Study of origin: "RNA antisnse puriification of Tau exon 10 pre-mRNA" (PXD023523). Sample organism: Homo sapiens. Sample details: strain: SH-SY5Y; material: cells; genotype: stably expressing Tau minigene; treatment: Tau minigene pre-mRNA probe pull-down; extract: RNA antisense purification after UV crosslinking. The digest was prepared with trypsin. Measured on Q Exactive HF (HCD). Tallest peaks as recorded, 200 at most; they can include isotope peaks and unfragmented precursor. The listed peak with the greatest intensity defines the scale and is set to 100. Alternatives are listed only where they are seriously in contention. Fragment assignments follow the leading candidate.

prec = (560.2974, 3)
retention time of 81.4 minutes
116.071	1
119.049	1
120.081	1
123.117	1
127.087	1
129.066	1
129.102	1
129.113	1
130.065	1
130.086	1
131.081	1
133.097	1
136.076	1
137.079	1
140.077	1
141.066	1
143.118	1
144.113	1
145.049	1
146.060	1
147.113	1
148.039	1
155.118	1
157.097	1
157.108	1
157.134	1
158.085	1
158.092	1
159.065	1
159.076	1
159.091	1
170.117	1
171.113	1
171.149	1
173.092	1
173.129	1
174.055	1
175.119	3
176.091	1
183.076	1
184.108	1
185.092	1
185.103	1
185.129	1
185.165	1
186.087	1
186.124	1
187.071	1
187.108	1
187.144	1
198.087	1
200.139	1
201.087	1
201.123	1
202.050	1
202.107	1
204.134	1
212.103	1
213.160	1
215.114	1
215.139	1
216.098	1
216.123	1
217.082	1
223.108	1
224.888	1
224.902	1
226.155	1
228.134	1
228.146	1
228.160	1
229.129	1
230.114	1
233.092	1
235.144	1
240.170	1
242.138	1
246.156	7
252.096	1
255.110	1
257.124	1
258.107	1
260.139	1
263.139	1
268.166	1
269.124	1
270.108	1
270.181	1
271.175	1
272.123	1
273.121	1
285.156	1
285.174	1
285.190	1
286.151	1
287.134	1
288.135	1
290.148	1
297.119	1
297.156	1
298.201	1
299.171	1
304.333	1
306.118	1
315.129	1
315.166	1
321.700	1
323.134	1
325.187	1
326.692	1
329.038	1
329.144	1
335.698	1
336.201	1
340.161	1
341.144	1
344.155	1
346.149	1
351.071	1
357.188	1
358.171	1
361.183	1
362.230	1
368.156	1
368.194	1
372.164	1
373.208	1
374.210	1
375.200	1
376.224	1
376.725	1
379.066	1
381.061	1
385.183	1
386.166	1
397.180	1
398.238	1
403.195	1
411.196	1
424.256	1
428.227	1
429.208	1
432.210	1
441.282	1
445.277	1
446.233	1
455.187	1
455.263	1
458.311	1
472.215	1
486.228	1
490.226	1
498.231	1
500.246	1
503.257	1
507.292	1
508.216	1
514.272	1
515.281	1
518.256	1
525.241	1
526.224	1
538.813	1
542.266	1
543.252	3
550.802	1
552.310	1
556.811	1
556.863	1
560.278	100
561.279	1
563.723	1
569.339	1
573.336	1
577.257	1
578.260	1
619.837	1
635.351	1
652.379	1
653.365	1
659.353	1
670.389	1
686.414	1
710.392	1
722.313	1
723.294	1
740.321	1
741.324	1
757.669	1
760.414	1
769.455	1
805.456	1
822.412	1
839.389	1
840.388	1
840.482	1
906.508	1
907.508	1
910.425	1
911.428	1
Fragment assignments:
175.119,y(1)
290.148,y(2)
361.183,y(3)
490.226,y(4)
577.257,y(5)
740.321,y(6)
839.389,y(7)
910.425,y(8)
285.190,b(2)
441.282,b(4)
569.339,b(5)
285.174,b(5) 2+
670.389,b(6)
335.698,b(6) 2+
769.455,b(7)
157.108,y(1)-H2O
158.092,y(1)-NH3
273.121,y(2)-NH3
344.155,y(3)-NH3
472.215,y(4)-H2O
722.313,y(6)-H2O
723.294,y(6)-NH3
411.196,y(7)-H2O 2+
268.166,b(2)-NH3
325.187,b(3)-NH3
424.256,b(4)-NH3
552.310,b(5)-NH3
652.379,b(6)-H2O
653.365,b(6)-NH3
326.692,b(6)-H2O 2+
376.224,b(7)-H2O 2+
144.113,a(1)
270.181,internal LGV
285.156,internal GVQ
398.238,internal LGVQ
129.113,Imm-R
136.076,Imm-Y
137.079,Imm-Y M+1
336.201,b(6) 2+ M+1
376.725,b(7)-H2O 2+ M+1
578.260,y(5) M+1
741.324,y(6) M+1
840.388,y(7) M+1
911.428,y(8) M+1
Top candidate: K(carb)LGVQTVAVYSEADR (good)
Modifications: carbamylation on K1
Mass error: +1.1 ppm
Bond coverage: 12 of 14
Protein match: Methylcrotonoyl-CoA carboxylase subunit alpha, mitochondrial (MCCC1, Q96RQ3)
Location: 70-84
Order not fixed by the main ion series: K1-L2, G3-V4